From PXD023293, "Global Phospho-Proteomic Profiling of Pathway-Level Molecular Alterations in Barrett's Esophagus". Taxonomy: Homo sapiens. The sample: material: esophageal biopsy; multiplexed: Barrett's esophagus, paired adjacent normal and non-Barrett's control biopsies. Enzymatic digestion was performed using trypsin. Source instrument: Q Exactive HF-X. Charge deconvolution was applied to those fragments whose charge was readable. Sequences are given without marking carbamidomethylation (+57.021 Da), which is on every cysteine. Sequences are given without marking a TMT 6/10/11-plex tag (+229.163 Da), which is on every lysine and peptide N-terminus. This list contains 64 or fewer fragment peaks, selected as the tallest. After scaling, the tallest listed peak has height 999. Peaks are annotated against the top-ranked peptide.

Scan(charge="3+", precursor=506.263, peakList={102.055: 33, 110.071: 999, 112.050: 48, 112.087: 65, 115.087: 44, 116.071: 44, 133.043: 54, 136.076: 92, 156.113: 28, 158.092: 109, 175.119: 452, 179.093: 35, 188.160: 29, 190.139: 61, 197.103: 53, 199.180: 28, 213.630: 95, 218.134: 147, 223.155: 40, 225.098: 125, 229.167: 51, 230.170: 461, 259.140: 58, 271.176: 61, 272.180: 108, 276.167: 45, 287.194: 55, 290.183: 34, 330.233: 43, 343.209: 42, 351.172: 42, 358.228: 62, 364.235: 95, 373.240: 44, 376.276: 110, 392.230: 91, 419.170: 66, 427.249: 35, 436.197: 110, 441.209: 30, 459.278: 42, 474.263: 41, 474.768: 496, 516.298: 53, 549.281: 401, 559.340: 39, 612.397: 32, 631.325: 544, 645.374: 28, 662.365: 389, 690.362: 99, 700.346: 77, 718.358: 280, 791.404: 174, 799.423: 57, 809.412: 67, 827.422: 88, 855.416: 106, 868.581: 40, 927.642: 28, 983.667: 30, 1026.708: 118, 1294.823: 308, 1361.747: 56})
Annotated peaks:
| m/z | ion |
|---|---|
| 110.071 | imm. H |
| 112.087 | imm. R-NH3 |
| 133.043 | imm. C(cam) |
| 158.092 | y1-NH3 |
| 175.119 | y1 |
| 197.103 | int SH-CO |
| 225.098 | int SH |
| 230.170 | whole tag |
| 259.140 | y2-NH3 |
| 276.167 | y2 |
| 287.194 | b1 |
| 330.233 | a2 |
| 358.228 | b2 |
| 364.235 | int HLL |
| 419.170 | y3-NH3 |
| 436.197 | y3 |
| 459.278 | b3 |
| 516.298 | b4 |
| 549.281 | y4 |
| 631.325 | b5 |
| 662.365 | y5 |
| 690.362 | a6 |
| 700.346 | b6-H2O |
| 718.358 | b6 |
| 799.423 | y6 |
| 827.422 | a7 |
| 855.416 | b7 |
Best hit: GATGDSHLLCTR
Posterior probability: 99%
Other candidates: none
Mods: only the fixed ones
Molecular formula: C59[13C]4H106N19[15N]O21S
Theoretical neutral mass: 1515.7667 Da
Matched intensity: 64%
Backbone bonds with an ion: 11 of 11
From protein: Rho guanine nucleotide exchange factor 4 (ARHGEF4, Q9NR80)
Residues: 578-589
Taxon: Homo sapiens
Residues whose order the peaks leave open: none